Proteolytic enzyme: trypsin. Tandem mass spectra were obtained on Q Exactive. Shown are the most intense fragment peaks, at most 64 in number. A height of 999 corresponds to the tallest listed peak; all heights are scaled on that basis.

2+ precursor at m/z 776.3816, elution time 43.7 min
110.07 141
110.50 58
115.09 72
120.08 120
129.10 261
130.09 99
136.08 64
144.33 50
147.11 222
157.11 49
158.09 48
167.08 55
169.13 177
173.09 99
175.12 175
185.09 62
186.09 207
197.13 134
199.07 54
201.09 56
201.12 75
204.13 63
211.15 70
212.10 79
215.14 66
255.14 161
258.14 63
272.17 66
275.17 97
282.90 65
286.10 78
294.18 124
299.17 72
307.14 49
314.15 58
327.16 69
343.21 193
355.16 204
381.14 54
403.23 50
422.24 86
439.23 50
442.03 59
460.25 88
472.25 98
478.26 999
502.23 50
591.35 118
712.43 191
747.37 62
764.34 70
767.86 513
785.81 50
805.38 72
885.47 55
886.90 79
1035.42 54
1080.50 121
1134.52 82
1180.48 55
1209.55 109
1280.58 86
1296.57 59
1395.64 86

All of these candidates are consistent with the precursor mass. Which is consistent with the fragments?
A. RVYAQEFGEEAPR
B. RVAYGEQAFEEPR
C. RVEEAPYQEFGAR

A - RVYAQEFGEEAPR.

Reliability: near certain
Peak assignments:
120.08 → immonium F
136.08 → immonium Y
157.11 → y1-H2O
158.09 → y1-NH3
175.12 → y1
255.14 → y2-NH3
272.17 → y2
343.21 → y3
472.25 → y4
747.37 → b6
767.86 → precursor-NH3 2+
805.38 → y7
1080.50 → b9
1209.55 → b10
1280.58 → b11
1296.57 → y11
1395.64 → y12